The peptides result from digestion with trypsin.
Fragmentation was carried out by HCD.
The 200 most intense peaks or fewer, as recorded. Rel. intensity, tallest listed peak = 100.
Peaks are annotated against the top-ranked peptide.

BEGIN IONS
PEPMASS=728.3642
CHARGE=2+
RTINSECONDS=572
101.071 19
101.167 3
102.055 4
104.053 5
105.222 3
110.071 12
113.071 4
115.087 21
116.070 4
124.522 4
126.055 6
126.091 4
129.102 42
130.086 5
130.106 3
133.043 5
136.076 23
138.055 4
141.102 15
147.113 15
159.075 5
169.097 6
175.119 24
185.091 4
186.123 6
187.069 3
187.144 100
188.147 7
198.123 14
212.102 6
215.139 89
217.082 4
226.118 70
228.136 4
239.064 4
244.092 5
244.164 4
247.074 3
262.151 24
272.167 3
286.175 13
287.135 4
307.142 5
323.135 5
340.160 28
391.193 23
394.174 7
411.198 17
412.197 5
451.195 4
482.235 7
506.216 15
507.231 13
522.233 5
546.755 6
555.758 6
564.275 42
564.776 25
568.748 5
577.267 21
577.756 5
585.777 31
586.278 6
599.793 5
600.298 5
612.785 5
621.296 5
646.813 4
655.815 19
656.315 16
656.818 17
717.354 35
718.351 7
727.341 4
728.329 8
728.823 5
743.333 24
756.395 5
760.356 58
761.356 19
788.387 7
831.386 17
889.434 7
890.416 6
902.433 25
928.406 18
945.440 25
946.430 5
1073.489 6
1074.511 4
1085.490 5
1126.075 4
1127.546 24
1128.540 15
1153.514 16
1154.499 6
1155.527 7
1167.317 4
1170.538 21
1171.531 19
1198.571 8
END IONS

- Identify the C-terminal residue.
  Arginine (R).

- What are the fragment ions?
  * 175.119 = y1
* 262.151 = y2
* 391.193 = y3
* 506.216 = y4
* 760.356 = y6
* 831.386 = y7
* 945.440 = y8
* 1073.489 = y9
* 1170.538 = y10
* 585.777 = y10^2+
* 621.296 = y11^2+
* 215.139 = b2
* 286.175 = b3
* 743.333 = y6-NH3
* 928.406 = y8-NH3
* 1153.514 = y10-NH3
* 577.267 = y10-NH3^2+
* 612.785 = y11-NH3^2+
* 187.144 = a2
* 141.102 = internal-AP-CO
* 169.097 = internal-AP
* 198.123 = internal-PQ-CO
* 217.082 = internal-ES
* 226.118 = internal-PQ
* 340.160 = internal-PQN
* 411.198 = internal-APQN
* 101.071 = imm. Q
* 102.055 = imm. E
* 188.147 = a2 isotope
* 586.278 = y10^2+ isotope
* 761.356 = y6 isotope
* 1171.531 = y10 isotope

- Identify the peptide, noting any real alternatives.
  1. TIAPQNAPR(cit)DESR | 99%

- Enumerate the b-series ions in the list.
  b2 and b3.